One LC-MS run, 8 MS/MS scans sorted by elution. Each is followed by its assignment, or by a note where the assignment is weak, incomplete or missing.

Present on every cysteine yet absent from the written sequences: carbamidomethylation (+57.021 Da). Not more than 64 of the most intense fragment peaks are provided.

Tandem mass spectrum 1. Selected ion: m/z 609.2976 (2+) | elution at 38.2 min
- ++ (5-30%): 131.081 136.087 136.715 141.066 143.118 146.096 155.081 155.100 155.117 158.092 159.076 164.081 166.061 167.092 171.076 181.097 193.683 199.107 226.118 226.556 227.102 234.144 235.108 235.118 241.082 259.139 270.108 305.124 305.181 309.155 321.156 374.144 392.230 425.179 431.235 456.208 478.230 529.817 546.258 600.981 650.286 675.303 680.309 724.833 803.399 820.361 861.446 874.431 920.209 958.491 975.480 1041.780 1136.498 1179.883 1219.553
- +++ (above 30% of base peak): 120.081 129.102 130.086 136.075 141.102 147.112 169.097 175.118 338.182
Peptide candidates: unidentified

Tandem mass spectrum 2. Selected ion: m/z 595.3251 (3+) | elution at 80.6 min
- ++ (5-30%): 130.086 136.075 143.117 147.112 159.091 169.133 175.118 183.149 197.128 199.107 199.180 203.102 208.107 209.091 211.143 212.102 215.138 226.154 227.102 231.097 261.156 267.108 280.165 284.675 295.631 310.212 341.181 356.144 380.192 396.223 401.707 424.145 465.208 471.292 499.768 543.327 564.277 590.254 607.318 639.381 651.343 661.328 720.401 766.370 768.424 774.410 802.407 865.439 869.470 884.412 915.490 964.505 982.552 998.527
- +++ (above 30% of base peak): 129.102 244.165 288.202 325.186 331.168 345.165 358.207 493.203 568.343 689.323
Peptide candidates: unidentified
Several fragments fit a peptide of similar m/z: QPVVDTFDIR (2+, m/z 595.31): y1 175.118, y2 288.202, b3 325.186, y5 651.343, y6 766.370, y7 865.439, y8 964.505

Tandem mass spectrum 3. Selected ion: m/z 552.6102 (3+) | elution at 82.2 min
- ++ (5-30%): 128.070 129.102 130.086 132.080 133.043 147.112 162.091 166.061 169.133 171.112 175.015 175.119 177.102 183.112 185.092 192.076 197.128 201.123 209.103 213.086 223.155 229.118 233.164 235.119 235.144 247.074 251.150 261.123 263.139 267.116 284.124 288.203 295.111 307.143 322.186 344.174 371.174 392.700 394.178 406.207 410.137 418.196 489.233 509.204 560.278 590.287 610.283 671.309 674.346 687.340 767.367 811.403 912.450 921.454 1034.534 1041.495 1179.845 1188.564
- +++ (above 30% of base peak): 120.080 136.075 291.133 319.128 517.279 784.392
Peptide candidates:
- LDMYVLHPPSAGAER [0.95]
Ion assignments:
  136.075 immonium Y
  175.119 y1
  201.123 a2
  229.118 b2
  344.174 y7^2+
  392.700 y8^2+
  394.178 internal-MYV
  410.137 internal-DMY
  509.204 internal-DMYV
  590.287 y6
  687.340 y7
  767.367 y8-NH3
  784.392 y8
  921.454 y9
  1034.534 y10

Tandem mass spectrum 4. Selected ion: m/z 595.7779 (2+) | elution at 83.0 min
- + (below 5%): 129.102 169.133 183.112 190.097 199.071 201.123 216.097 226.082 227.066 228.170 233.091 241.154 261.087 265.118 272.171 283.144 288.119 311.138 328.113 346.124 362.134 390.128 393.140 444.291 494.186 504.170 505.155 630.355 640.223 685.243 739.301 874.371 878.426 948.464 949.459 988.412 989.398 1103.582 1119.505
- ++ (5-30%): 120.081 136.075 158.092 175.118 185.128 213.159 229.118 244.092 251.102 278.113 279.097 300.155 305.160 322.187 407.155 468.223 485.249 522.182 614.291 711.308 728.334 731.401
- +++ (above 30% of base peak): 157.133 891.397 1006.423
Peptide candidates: unassigned

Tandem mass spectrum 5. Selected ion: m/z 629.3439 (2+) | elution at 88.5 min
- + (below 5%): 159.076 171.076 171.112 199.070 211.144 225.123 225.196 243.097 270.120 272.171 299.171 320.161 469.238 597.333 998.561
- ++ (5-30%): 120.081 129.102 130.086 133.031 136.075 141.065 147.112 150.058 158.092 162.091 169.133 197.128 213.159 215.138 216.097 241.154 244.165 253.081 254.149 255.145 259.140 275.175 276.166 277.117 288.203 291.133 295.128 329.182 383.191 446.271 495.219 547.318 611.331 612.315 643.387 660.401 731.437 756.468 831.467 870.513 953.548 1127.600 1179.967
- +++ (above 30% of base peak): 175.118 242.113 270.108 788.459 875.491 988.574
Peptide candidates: unidentified

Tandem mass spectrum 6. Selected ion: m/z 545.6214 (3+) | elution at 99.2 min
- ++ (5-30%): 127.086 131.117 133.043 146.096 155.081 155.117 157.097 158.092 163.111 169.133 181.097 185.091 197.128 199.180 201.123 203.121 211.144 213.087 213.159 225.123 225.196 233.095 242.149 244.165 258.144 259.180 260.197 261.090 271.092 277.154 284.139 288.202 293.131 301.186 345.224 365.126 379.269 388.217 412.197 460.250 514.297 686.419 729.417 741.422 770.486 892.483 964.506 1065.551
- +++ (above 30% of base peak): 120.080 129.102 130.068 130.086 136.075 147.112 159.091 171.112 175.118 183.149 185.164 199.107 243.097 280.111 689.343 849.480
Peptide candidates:
- LVMEPTFKPWQMK [0.70]
- something unlisted [0.30]
Ion assignments:
  120.080 immonium F
  129.102 y1-H2O
  130.086 y1-NH3
  147.112 y1
  159.091 immonium W
  185.164 a2
  213.159 b2
  412.197 internal-PWQ
  689.343 y5
  964.506 y7
  1065.551 y8

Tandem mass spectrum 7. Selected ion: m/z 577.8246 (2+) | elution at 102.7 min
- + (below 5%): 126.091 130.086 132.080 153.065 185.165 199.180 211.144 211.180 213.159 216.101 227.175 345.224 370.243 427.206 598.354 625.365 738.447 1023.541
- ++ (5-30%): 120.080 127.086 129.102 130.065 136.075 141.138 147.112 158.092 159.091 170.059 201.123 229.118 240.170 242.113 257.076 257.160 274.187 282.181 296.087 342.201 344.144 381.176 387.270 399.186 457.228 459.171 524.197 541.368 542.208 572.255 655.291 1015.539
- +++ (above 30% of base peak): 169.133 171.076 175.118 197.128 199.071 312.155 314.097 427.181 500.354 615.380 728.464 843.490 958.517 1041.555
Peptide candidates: unassigned

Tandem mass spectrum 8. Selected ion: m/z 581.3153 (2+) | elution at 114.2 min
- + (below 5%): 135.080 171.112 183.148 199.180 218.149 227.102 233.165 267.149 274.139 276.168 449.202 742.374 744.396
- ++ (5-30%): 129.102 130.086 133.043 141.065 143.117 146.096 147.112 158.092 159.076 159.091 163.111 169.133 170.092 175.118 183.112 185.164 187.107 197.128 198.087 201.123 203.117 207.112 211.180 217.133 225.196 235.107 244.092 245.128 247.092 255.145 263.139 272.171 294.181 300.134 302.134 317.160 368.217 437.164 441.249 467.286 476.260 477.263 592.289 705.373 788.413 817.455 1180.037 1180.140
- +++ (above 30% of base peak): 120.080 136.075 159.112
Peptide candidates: unknown

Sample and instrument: Material from Homo sapiens was analysed. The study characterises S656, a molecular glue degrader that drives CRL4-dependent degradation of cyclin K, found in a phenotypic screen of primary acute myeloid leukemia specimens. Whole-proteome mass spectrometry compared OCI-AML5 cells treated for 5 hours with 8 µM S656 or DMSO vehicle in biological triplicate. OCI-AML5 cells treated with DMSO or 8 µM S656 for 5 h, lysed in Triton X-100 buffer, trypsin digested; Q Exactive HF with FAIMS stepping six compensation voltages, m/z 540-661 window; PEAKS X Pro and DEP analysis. The sample: strain: OCI-AML5; material: cells. Digestion enzyme: trypsin. The instrument was Q Exactive HF, and the fragmentation method was HCD.